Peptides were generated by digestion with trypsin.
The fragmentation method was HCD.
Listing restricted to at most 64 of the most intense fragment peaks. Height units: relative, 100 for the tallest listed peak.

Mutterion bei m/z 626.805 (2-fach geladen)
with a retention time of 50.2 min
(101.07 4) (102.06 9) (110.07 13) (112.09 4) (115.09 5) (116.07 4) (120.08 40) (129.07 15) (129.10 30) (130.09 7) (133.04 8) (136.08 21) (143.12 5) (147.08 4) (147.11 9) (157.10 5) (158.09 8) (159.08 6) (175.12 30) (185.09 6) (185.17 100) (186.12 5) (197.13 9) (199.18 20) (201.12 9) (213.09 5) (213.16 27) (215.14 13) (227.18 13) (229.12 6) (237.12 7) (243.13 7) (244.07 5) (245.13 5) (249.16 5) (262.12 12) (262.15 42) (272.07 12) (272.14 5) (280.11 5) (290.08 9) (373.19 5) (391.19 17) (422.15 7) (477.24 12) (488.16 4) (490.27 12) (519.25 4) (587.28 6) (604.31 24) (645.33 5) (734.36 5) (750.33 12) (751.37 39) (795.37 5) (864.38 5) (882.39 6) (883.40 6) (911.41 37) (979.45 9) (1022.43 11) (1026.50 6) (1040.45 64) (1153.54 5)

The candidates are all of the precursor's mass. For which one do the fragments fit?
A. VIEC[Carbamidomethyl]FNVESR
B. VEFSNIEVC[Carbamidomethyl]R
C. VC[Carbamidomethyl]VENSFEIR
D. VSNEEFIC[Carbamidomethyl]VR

Option: A; peptide: VIEC[Carbamidomethyl]FNVESR. Ion types: b and y; matched: 10 for A, 3 for B, 2 for C and 2 for D.

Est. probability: 99%
Labelled peaks:
102.06,immonium E
112.09,immonium R-NH3
120.08,immonium F
133.04,immonium C(cam)
158.09,y(1)-NH3
175.12,y(1)
185.17,a(2)
201.12,internal VE-CO
213.16,b(2)
215.14,internal IE-CO
229.12,internal VE
243.13,internal IE
245.13,y(2)-NH3
262.12,internal FN
262.15,y(2)
272.07,internal EC[Carbamidomethyl]-H2O
290.08,internal EC[Carbamidomethyl]
373.19,y(3)-H2O
391.19,y(3)
422.15,internal C[Carbamidomethyl]FN
490.27,y(4)
587.28,y(5)-NH3
604.31,y(5)
751.37,y(6)
911.41,y(7)
1022.43,y(8)-H2O
1040.45,y(8)
1153.54,y(9)